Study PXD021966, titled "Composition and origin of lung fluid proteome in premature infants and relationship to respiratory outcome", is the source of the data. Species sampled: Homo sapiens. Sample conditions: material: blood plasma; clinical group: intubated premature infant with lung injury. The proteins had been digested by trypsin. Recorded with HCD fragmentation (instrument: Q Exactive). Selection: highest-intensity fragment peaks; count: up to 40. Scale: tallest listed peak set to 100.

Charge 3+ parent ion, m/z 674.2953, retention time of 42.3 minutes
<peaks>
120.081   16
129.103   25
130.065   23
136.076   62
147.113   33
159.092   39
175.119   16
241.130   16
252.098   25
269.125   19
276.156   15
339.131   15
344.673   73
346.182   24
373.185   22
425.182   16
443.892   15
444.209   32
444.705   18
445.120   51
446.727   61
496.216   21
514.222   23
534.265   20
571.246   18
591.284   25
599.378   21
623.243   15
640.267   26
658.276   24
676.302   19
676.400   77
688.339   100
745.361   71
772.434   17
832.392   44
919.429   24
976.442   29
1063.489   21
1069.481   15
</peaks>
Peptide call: [Carbamidomethyl]-NPSSAGSWNSGSSGPGSTGNR
Probability correct: 70%
Not ruled out: none close
Peak assignments: y7 688.34, y7^2 344.67, y8 745.36, y9 832.39, W immonium 159.09, y11 976.44, b7-18 640.27, b2-17 252.10, y6 591.28, y3 346.18, y10 919.43, b7 658.28, b5 514.22, y8^2 373.19, b5-18 496.22, y12 1063.49, y5 534.27, b2 269.13, b6 571.25, y1 175.12, b4-18 425.18, a2 241.13, b3-17 339.13